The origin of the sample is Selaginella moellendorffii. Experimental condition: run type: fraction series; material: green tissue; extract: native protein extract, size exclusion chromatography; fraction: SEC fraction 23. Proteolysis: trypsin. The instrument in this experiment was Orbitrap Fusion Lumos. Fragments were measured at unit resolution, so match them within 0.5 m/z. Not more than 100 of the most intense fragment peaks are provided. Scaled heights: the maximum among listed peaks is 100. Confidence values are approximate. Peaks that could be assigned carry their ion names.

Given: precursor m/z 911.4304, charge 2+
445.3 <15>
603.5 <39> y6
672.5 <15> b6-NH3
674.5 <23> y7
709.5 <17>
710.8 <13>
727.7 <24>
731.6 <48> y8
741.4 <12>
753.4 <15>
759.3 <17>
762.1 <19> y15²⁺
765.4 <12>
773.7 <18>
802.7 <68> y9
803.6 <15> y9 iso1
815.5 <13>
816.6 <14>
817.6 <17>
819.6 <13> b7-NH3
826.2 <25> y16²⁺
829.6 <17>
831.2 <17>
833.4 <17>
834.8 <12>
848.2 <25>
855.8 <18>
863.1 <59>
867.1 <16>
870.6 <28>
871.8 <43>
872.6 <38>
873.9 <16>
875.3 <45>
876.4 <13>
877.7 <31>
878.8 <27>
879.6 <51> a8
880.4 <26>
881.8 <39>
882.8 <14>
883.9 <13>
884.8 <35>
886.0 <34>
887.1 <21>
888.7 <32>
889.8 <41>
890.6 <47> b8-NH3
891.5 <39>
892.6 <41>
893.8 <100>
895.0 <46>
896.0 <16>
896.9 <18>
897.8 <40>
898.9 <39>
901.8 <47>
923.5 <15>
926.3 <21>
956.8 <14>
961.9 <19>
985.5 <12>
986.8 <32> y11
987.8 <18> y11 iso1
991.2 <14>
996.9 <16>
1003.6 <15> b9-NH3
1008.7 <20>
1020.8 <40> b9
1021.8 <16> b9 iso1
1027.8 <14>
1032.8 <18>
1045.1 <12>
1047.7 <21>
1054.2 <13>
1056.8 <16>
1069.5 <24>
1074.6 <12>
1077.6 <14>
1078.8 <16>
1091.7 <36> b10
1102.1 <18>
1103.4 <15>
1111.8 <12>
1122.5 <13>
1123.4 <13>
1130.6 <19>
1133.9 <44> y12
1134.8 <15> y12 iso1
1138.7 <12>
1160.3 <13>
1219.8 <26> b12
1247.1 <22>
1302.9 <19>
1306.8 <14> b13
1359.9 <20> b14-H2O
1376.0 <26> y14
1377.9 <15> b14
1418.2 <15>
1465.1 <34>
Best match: GNQM[Oxidation]EIM[Oxidation]ALAGASASPNK
Confidence: near certain
Next best: none found
Mass error: +3.6 ppm; From protein: hydroxyethylthiazole kinase (SELMODRAFT_119740, D8RM94); Position in protein: 133-150; Protein's organism: Selaginella moellendorffii; Precursor neutral mass: 1820.846 Da